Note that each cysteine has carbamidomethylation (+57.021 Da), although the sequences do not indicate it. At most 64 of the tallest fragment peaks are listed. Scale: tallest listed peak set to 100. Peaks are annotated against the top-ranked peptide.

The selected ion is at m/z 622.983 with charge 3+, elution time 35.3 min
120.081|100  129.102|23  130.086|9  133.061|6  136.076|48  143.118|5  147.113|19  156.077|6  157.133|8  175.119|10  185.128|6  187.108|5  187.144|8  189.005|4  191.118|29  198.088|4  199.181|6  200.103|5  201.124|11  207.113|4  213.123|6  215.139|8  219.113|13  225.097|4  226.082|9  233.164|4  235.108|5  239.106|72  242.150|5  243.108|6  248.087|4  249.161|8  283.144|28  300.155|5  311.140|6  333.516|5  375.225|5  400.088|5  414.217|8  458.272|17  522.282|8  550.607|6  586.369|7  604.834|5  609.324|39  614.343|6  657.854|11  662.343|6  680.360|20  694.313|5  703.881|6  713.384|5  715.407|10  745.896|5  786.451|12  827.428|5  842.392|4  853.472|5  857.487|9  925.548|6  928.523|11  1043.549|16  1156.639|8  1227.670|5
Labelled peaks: 120.081 is Imm-F; 136.076 is Imm-Y; 283.144 is a2; 458.272 is y4; 1043.549 is y10; 786.451 is y7; 657.854 is y13^2+; 928.523 is y9; 175.119 is y1; 715.407 is y6; 857.487 is y8; 1156.639 is y11; 522.282 is y10^2+; 157.133 is int AI-CO; 586.369 is y5; 311.140 is b2; 614.343 is y12^2+; 243.108 is int NQ; 185.128 is int AI; 1227.670 is y12; 300.155 is int AID; 187.108 is int SV
Rank 1: FYNQSAIDAAAEKPSVR, confident, 99%
Modified residues: none; Formula: C82H127N23O27; Monoisotopic mass: 1865.9272 Da; Cleavages seen: 12 of 16; Protein match: Branched-chain alpha-ketoacid dehydrogenase kinase (BCKDK, O14874); Organism: Homo sapiens; Neutral mass: 1865.927 Da; Cleavage: one end was not made by the enzyme; Residues the ladder does not order: F1-Y2, N3-Q4, P14-V16

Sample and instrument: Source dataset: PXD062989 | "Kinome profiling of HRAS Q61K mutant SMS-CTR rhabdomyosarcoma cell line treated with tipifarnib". The sample was taken from Homo sapiens. Conditions of this sample: strain: SMS-CTR; material: rhabdomyosarcoma cell line; genotype: HRAS Q61K mutant; extract: multiplexed kinase inhibitor bead enrichment. Enzymatic digestion was performed using trypsin. Fragmentation by HCD; spectra measured on Q Exactive HF.